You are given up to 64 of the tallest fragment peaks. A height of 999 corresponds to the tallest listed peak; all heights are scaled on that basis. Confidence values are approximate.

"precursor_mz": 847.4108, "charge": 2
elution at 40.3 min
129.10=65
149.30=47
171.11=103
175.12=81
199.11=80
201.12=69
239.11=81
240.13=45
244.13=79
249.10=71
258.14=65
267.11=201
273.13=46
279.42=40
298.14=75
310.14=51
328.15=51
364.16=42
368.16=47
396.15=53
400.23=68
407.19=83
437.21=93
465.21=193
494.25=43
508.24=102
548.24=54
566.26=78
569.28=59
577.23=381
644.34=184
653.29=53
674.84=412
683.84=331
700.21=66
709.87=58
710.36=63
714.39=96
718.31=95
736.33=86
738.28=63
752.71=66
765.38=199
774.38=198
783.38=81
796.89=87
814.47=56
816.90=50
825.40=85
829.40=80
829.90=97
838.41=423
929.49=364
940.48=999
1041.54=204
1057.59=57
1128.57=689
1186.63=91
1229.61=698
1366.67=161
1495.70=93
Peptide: TPEHTSTPELNSPQR
Certainty: 0.99
Mass error: +0.2 ppm
Backbone bonds with an ion: 10 of 14
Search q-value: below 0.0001
Source protein: WD repeat and coiled-coil-containing protein (Wdcp, Q6NV72)
Protein positions: 524-538
Protein's organism: Mus musculus
Measured neutral mass: 1692.807 Da
Order not fixed by the main ion series: P8-E9, L10-S12, P13-Q14
What each peak is: 171.11 a2, 175.12 y1, 199.11 b2, 239.11 HT internal, 249.10 EH-H2O internal, 267.11 EH internal, 310.14 b3-H2O, 328.15 b3, 364.16 PEH internal, 368.16 EHT internal, 400.23 y3, 437.21 a4, 465.21 b4, 548.24 b5-H2O, 566.26 b5, 653.29 b6, 674.84 y12-H2O++, 683.84 y12++, 714.39 y6, 736.33 b7-H2O, 796.89 y14++, 940.48 y8, 1041.54 y9, 1128.57 y10, 1229.61 y11, 1366.67 y12, 1495.70 y13

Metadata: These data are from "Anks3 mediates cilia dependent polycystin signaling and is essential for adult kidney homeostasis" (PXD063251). The sample analysed here came from Mus musculus. Protease used: trypsin. Acquisition was done on Q Exactive Plus.